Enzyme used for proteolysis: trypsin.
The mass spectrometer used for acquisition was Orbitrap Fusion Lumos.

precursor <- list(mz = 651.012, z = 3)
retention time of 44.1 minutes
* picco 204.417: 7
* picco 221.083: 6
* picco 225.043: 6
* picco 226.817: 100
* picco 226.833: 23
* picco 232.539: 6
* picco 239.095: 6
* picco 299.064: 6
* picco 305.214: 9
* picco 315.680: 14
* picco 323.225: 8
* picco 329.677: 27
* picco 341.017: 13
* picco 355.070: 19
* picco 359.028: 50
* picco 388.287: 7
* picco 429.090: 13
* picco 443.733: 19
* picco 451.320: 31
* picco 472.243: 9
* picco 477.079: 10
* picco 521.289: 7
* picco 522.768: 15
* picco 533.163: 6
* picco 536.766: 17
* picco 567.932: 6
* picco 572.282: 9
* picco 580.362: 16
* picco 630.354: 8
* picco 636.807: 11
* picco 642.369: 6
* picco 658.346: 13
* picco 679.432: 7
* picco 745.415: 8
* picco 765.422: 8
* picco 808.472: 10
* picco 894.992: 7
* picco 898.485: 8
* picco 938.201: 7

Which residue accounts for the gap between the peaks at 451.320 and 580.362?
They sit 129.042 apart, and that matches glutamate (E) (residue mass 129.043).

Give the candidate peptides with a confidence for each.
(+304.21)-ESHLN(+0.98)GEAEVEK(+304.21) 0.98

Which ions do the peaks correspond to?
* 451.320 = y1+
* 580.362 = y2+
* 679.432 = y3+
* 808.472 = y4+
* 521.289 = b2+
* 658.346 = b3+
* 329.677 = b3++
* 443.733 = b5++
* 472.243 = b6++
* 536.766 = b7++
* 572.282 = b8++
* 636.807 = b9++
* 630.354 = a3+
* 305.214 = tag ion

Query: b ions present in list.
b2, b3, b5, b6, b7, b8 and b9.